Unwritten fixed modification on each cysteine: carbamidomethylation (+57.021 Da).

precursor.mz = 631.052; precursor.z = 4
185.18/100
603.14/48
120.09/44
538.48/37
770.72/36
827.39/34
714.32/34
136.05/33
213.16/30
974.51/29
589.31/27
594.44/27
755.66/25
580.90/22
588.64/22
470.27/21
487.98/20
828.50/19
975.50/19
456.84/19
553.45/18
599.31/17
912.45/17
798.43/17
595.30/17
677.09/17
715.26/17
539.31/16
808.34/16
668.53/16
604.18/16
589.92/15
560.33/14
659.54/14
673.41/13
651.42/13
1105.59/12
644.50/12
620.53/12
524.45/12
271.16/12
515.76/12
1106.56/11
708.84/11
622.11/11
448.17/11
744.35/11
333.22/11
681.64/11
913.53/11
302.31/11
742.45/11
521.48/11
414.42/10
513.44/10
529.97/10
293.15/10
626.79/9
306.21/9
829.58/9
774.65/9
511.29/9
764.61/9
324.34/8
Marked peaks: y3+ (333.22), y4+ (470.27), y5+ (599.31), y6+ (714.32), y7+ (827.39), y7++ (414.42), y8+ (974.51), y8++ (487.98), y9+ (1105.59), y20+++ (770.72), b2+ (213.16), b12++ (644.50), b13++ (708.84), b14++ (774.65), a2+ (185.18), p-H2O++++ (626.79), imm F (120.09), imm Y (136.05), y6+ 13C (715.26), y7+ 13C (828.50), y8+ 13C (975.50)
Peptide call: VLGGRPPEGFNYEMFLDEHGEK (99%)
Molecular formula: C113H165N29O35S | Cleavages seen: 9 of 21 | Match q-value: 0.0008

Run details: Species in the dataset: Rhizobium sp. Leaf68 and Sphingomonas sp. Leaf257. Digestion enzyme: trypsin. MS instrument: Orbitrap Fusion | fragmentation: HCD. Fragments were measured at unit resolution, so match them within 0.5 m/z.